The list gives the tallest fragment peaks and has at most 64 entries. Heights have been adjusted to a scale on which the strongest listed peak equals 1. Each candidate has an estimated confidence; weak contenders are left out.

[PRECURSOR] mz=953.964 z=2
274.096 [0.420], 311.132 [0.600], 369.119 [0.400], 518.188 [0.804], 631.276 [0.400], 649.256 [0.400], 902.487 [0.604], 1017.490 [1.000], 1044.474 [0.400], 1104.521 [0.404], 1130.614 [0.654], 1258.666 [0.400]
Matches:
#1 EGSMMLQIDVDTVNGGLK, probability 0.60
Matched peaks:
649.256	b6+
902.487	y9+
1104.521	b10+
1130.614	y11+
1258.666	y12+

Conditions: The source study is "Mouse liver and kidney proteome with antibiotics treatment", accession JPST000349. The sample material stems from Mus musculus. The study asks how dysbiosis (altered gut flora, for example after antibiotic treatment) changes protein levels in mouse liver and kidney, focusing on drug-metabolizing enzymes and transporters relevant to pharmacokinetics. Recorded for this sample: material: liver. Cleavage enzyme: trypsin. Mass spectrometer used: TripleTOF 5600.